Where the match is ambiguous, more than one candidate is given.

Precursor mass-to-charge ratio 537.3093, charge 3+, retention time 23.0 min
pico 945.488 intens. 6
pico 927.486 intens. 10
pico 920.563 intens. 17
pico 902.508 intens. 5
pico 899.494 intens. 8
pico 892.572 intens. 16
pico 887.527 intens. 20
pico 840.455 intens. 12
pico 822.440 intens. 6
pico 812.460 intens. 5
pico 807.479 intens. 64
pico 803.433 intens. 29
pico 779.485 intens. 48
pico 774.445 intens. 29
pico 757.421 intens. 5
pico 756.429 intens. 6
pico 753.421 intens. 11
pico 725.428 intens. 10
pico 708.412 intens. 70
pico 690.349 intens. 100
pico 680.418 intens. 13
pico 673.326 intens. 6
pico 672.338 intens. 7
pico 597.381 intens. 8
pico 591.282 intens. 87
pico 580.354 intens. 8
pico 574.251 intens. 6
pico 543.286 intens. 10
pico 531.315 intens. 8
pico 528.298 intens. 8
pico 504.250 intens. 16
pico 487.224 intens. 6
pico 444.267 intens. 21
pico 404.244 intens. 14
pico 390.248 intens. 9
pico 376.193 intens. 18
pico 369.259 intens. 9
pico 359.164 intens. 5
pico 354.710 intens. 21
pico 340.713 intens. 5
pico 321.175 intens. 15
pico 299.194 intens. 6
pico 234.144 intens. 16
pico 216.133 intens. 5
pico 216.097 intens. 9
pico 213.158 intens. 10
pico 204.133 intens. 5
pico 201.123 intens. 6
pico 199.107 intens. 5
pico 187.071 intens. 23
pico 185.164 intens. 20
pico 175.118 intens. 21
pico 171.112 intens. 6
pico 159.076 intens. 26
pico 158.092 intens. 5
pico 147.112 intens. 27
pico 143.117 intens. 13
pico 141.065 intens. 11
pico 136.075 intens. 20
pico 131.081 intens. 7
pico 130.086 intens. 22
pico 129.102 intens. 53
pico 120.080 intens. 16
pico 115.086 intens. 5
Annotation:
175.118 → y1 +R
376.193 → y3 +SN
504.250 → y4 +Q
591.282 → y5 +S
690.349 → y6 +V
803.433 → y7 +I
902.508 → y8 +V
213.158 → b2 +VL
369.259 → b3 +R
580.354 → b6 +PGG
708.412 → b7 +Q
354.710 → b7++
807.479 → b8 +V
404.244 → b8++
920.563 → b9 +I
158.092 → y1-NH3
359.164 → y3-NH3
487.224 → y4-NH3
574.251 → y5-NH3
672.338 → y6-H2O
673.326 → y6-NH3
185.164 → a2
680.418 → a7
779.485 → a8
892.572 → a9
216.097 → int(SQ)
Proposed peptide: VLRPGGQVIVSQSNR
Posterior probability: 99%
Modified residues: none
Error: +0.1 ppm
Bonds covered: 10 of 14
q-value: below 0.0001
Protein: Methyltransferase type 11 domain-containing protein (PHATRDRAFT_14191, B7G4C3)
Taxon: Phaeodactylum tricornutum
Measured neutral mass: 1608.906 Da
Residues whose order the peaks leave open: V1-L2, P4-G6, S13-N14

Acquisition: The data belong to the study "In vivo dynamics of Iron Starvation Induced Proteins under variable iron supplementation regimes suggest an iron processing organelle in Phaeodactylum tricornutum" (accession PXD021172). The sample material stems from Phaeodactylum tricornutum. Recorded for this sample: material: cells. Digest: trypsin. Run on Q Exactive Plus.